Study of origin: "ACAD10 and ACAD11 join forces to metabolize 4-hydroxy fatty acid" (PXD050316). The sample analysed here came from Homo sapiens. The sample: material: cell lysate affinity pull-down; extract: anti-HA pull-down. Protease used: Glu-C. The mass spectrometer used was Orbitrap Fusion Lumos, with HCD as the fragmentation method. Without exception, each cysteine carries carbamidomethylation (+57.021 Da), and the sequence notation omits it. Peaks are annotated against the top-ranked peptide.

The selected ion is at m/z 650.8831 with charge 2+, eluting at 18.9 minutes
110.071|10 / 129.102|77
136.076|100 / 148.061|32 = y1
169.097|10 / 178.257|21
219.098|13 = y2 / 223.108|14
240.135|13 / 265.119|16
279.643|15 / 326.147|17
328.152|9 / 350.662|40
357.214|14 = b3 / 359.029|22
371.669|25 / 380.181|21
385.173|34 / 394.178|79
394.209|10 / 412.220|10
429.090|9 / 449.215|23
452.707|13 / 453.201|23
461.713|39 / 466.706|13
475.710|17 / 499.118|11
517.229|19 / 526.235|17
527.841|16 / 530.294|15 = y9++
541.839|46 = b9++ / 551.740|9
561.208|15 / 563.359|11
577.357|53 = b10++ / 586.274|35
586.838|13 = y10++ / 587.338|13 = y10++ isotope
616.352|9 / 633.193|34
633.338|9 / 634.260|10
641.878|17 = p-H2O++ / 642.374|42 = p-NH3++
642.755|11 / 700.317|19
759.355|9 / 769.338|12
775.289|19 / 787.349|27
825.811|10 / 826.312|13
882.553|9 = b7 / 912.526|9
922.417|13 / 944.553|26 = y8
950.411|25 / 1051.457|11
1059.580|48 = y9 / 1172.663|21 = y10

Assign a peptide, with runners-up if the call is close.
KLDQLRKTVAE (confidence 99%)

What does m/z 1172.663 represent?
mz=1172.663; ion=y10; description=the last 10 residues (LDQLRKTVAE), charge 1+

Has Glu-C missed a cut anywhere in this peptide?
No.